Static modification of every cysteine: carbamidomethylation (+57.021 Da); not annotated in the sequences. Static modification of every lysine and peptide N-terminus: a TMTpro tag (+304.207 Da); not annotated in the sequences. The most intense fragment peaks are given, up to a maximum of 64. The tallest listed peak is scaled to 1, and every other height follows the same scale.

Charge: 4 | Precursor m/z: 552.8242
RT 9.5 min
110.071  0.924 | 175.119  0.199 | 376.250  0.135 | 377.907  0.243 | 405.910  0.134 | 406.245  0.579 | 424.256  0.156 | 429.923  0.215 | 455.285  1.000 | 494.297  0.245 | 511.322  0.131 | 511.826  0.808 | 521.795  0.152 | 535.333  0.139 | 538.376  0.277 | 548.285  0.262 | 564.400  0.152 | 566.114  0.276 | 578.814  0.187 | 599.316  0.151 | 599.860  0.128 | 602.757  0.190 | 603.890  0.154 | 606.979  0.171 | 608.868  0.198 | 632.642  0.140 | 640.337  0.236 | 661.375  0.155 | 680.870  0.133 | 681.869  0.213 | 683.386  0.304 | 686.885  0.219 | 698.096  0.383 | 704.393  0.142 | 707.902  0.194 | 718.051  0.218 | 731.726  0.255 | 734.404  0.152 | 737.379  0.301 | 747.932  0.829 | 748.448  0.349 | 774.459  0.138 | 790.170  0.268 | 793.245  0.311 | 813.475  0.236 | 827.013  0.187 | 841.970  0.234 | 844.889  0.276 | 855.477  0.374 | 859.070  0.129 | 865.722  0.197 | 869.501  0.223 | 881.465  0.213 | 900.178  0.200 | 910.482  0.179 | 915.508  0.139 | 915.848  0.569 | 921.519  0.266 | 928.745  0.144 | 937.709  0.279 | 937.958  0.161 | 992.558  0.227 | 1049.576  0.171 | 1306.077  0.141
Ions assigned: [(175.119, "y1"), (548.285, "y4"), (661.375, "y5"), (774.459, "y6"), (921.519, "y7"), (992.558, "y8"), (1049.576, "y9"), (455.285, "b3++"), (511.826, "b4++"), (608.868, "b6++"), (406.245, "b6+++"), (429.923, "b7+++"), (599.860, "b6-H2O++"), (110.071, "immonium H")]
Shortlist:
- KGDIHGAFLIMLER, 0.99
Mods: only the fixed ones | Precursor error: -3.1 ppm | Matched intensity: 32% | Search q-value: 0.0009 | From protein: Vacuolar protein sorting-associated protein 8 homolog (VPS8, Q8N3P4) | Taxon: Homo sapiens | Precursor neutral mass: 2207.268 Da

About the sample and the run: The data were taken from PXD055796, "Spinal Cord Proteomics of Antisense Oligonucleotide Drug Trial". The sample was taken from Homo sapiens. Experimental condition: run type: fraction series; material: spinal cord tissue; extract: high-pH reversed-phase peptide fraction; fraction: 25. Digestion: trypsin. Instrument and fragmentation method: Orbitrap Astral, HCD.